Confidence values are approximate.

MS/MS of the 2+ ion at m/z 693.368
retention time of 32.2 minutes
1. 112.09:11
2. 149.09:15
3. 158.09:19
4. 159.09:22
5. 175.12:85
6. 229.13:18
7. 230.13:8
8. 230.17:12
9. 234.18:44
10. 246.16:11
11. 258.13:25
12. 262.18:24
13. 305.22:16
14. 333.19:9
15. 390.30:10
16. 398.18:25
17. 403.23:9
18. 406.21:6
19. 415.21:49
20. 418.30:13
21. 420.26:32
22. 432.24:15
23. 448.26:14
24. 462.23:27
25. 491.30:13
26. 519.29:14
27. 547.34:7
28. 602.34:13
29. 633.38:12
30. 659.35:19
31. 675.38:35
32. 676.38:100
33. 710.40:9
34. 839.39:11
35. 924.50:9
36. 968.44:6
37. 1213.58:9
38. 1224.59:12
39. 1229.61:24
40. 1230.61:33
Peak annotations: 175.12 -> y1 +R, 333.19 -> y3 +TG, 462.23 -> y4 +E, 839.39 -> y7 +YVD, 968.44 -> y8 +E, 418.30 -> b1 +[TMTpro]-I, 547.34 -> b2 +E, 710.40 -> b3 +Y, 924.50 -> b5 +VD, 158.09 -> y1-NH3, 390.30 -> a1, 112.09 -> R-NH3 immonium, 305.22 -> tag ion
Rank 1: [TMTpro]-IEYVDETGR
P(correct): 99%
Runners-up: none found
Modifications: a TMTpro tag on the N-terminus; Elemental formula: C54[13C]7H97N13[15N]2O21; Matched intensity: 27%; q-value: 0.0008; Precursor neutral mass: 1384.721 Da

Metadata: Organism: Mus musculus. Proteolysis was carried out with trypsin. The mass spectrometer was Orbitrap Fusion Lumos.